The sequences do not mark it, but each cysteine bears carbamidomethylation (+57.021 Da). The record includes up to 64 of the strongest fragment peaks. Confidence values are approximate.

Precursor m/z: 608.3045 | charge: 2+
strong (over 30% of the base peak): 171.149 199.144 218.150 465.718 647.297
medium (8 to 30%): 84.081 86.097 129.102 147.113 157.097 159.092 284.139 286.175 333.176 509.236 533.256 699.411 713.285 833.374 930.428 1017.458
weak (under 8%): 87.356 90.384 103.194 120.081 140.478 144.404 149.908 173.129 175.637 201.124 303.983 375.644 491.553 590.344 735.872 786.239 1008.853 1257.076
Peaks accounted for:
m/z 147.113: y1 +K
m/z 218.150: y2 +A
m/z 333.176: y3 +D
m/z 533.256: y5 +AE
m/z 647.297: y6 +N
m/z 833.374: y7 +W
m/z 930.428: y8 +P
m/z 465.718: y8²⁺
m/z 1017.458: y9 +S
m/z 509.236: y9²⁺
m/z 199.144: b2 +VV
m/z 286.175: b3 +S
m/z 129.102: y1-H2O
m/z 201.124: y2-NH3
m/z 171.149: a2
m/z 284.139: int PW
m/z 713.285: int PWNAED
m/z 84.081: imm. K-NH3
m/z 159.092: imm. W
Candidate sequences:
- VVSPWNAEDAK | 99%
Modified residues: none
Monoisotopic mass: 1214.5932 Da
Error: +1.1 ppm
Matched intensity: 76%
Backbone bonds with an ion: 8 of 10
Precursor neutral mass: 1214.594 Da

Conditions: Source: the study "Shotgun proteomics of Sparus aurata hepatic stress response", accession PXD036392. The sample derives from Sparus aurata. Proteins were cut into peptides with trypsin. Measured on Q Exactive.